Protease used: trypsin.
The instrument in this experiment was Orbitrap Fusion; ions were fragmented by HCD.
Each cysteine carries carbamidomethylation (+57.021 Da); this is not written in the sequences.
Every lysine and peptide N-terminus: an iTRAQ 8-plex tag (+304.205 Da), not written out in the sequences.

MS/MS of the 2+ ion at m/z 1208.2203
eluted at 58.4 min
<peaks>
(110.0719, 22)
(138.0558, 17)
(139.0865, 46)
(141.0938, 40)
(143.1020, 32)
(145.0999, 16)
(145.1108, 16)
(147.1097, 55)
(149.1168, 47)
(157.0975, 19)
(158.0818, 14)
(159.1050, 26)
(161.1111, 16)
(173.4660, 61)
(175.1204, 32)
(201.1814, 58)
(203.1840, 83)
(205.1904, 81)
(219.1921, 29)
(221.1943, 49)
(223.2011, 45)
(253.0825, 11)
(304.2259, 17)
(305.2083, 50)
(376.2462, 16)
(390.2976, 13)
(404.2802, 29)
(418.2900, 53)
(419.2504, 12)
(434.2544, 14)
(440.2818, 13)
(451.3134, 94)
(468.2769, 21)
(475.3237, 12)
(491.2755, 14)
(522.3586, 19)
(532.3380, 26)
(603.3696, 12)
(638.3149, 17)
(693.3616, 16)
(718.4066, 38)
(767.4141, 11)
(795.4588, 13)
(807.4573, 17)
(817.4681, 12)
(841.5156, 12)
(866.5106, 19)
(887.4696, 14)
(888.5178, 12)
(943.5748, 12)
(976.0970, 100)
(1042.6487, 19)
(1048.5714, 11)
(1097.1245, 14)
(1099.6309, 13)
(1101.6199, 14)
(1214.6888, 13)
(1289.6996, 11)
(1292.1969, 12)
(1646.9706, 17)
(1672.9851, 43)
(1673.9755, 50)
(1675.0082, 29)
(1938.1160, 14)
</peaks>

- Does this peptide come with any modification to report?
  No, none to report.

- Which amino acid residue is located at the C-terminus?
  K (lysine).

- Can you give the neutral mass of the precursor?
  By the relation M = (m/z − 1.00728) × 2, M is 2414.426 Da.

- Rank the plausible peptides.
  INADVAGRPLPVISWAK
Assignment confidence: 99%

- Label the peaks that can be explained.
  305.21 tag ion
390.30 a1
418.29 b1
451.31 y1
522.36 y2
532.34 b2
603.37 b3
718.41 b4
795.46 y4
817.47 b5
888.52 b6
1101.62 b8

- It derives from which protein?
  Titin (A0A480SN35), residues 20584 to 20600; it is shared, with other genes numbering 18.

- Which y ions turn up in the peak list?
  y1, y2 and y4.

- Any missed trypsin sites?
  No.